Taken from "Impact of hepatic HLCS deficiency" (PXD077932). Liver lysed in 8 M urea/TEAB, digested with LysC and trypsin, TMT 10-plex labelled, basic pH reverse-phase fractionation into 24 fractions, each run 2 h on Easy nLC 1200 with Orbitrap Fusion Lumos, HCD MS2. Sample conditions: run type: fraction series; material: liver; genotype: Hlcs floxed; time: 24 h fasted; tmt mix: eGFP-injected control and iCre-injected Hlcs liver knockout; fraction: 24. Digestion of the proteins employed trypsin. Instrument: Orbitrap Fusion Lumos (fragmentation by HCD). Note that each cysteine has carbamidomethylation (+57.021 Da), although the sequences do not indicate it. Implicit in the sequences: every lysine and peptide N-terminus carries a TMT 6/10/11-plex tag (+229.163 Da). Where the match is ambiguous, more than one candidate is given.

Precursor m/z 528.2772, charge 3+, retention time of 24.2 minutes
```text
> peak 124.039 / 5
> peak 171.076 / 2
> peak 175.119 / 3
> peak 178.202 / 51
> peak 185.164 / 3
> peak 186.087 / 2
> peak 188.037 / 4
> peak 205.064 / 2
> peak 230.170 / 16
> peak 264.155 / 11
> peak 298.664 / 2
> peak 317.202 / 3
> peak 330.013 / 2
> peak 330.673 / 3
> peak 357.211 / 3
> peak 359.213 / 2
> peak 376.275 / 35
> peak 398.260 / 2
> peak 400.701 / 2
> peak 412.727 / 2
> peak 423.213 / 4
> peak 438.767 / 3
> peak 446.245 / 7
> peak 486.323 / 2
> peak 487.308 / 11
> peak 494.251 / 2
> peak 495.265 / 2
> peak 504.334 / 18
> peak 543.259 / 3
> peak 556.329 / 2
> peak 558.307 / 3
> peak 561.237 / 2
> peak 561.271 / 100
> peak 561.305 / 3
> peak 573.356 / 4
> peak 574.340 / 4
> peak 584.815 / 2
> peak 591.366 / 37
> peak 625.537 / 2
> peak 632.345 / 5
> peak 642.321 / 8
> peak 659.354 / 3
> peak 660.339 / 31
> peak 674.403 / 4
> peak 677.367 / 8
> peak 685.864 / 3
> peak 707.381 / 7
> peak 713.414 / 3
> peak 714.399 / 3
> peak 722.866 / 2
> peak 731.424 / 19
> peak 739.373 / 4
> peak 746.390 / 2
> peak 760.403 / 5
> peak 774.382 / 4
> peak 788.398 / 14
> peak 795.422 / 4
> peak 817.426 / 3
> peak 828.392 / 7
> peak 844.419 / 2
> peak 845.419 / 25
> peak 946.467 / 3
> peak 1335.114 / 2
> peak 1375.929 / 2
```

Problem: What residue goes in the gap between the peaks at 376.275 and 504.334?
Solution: Peak-to-peak difference 128.059; matches glutamine (Q), residue mass 128.059.

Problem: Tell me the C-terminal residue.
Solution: Lysine [K].

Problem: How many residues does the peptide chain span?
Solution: Residue count: 10.

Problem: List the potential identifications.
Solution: SEDVQGM[Oxidation]SQK, 0.99

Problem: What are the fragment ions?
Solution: QG internal 186.087, GM[Oxidation] internal 205.064, cleaved tag 230.170, b1 317.202, y1 376.275, b2 446.245, y2-H2O 486.323, y2-NH3 487.308, y2 504.334, b3-H2O 543.259, b3 561.271, y3-H2O 573.356, y3-NH3 574.340, y3 591.366, a4 632.345, b4 660.339, y4-CH4SO 674.403, y5-CH4SO 731.424, a5 760.403, b5 788.398, y5 795.422, a6 817.426, b6-NH3 828.392, b6 845.419

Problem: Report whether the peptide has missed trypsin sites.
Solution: Count: 0.

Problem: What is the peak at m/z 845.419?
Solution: At m/z 845.419 the ion is b6, which denotes the first 6 residues (SEDVQG), charge 1+.

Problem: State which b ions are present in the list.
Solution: b1, b2, b3, b4, b5 and b6.